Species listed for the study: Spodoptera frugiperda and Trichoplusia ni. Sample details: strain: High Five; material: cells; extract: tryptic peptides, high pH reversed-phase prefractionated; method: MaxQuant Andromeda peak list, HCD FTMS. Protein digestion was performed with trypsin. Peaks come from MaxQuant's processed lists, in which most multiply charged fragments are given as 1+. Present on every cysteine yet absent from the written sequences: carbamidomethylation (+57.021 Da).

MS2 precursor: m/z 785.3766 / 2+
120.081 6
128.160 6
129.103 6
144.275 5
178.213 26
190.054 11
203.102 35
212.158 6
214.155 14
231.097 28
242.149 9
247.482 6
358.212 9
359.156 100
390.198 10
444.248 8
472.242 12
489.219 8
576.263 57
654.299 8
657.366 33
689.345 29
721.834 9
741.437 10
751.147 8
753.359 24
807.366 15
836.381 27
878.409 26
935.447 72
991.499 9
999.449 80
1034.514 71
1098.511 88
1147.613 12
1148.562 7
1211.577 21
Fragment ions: y_3 = 390.198; y_5 = 576.263; y_6 = 689.345; y_7 = 836.381; y_8 = 999.449; y_9 = 1098.511; b_2 = 231.097; b_3 = 359.156; b_4 = 472.242; y_1-H2O = 129.103; y_8-CH4SO = 935.447; y_9-CH4SO = 1034.514; a_2 = 203.102; a_4 = 444.248; internal QI-CO = 214.155; internal QI = 242.149
Call: TEQIVYM[Oxidation]IGENEK
Certainty: 0.99
Modifications: oxidation on M7 | Molecular formula: C67H108N16O25S | Precursor error: -0.4 ppm | Matched intensity: 71% | Protein's organism: Trichoplusia ni | Observed mass: 1568.739 Da | Order not fixed by the main ion series: T1-E2, G9-E10, N11-K13